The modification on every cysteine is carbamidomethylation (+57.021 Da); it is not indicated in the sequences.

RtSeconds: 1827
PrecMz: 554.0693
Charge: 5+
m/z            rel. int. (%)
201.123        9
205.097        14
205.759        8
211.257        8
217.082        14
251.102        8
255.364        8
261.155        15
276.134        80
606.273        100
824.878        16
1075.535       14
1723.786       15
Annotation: 606.273 is y5; 261.155 is y2; 217.082 is int. SE; 201.123 is b2
Proposed peptide: SISHNLHDLGHFCEIISSISEENK [tentative, 60%]

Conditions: Sample details: organism: Helicobacter pylori. Proteins were subjected to digestion with trypsin.